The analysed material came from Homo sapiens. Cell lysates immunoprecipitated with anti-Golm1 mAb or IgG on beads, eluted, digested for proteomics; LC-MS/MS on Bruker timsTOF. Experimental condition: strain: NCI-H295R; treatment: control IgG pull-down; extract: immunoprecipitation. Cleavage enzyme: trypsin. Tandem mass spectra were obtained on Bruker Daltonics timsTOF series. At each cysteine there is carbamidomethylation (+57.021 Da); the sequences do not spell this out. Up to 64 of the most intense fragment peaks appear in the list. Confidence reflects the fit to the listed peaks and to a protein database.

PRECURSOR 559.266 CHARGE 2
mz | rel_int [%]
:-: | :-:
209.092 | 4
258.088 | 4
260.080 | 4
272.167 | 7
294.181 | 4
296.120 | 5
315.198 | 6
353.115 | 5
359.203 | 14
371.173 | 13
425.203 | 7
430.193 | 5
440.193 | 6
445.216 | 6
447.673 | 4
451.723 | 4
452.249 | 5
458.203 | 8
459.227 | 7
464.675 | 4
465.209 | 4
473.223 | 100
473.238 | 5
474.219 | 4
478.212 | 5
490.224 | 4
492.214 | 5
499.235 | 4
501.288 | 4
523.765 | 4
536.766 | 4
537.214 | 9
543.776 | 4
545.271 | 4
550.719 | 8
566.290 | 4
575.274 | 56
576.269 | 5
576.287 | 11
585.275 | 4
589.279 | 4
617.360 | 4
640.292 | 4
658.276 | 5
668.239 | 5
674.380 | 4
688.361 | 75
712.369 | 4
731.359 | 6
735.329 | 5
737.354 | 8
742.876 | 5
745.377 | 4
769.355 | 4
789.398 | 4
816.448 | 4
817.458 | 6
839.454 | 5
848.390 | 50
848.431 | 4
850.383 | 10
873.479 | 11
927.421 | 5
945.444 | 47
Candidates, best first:
1) TAPCISESPR (confident)
Modified residues: only the fixed ones
Chemical formula: C45H76N14O17S
Monoisotopic mass: 1116.5234 Da
Explained intensity: 56%
Cleavages seen: 5 of 9
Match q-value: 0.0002
Protein match: GAS2-like protein 3 (GAS2L3, Q86XJ1)
Species: Homo sapiens
Observed mass: 1116.517 Da
Order taken from the database: T1-A2, S6-E7, S8-R10
Annotation:
359.20 y3
575.27 y5
688.36 y6
848.39 y7
945.44 y8
473.22 y8++
258.09 int. PC
371.17 int. PCI
458.20 int. PCIS